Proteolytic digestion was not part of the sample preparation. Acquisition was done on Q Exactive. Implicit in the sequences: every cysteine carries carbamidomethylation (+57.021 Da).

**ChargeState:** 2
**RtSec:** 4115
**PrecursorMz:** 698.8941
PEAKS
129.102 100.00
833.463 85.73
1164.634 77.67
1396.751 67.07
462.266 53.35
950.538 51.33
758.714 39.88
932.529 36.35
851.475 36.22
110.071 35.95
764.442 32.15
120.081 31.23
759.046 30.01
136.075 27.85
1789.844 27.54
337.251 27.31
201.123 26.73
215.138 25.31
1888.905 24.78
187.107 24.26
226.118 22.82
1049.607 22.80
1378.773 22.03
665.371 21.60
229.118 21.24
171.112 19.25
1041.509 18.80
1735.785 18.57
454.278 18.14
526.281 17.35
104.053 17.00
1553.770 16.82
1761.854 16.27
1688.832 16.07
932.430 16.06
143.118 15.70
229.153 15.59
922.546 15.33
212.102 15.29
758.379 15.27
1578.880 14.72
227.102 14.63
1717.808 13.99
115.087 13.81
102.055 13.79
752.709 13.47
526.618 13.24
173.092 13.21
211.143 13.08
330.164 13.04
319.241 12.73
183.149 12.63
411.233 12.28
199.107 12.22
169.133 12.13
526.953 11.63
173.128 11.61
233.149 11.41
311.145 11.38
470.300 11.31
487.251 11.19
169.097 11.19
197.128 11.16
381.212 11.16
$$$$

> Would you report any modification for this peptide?
No, nothing to report.

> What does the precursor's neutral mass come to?
By the relation M = (m/z − 1.00728) × 2, M is 1395.774 Da.

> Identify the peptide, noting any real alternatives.
RVPTPNVSVVDLT [0.99]

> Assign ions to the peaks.
233.15	y2
454.28	b4
665.37	b6
764.44	b7
851.48	b8
950.54	b9
1049.61	b10
1164.63	b11
102.06	y1-H2O
215.14	y2-H2O
330.16	y3-H2O
833.46	b8-H2O
932.53	b9-H2O
922.55	a9

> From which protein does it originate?
Glyceraldehyde-3-phosphate dehydrogenase, testis-specific (Gapdhs, Q64467), residues 338 to 350; number of other genes with the same peptide: 3.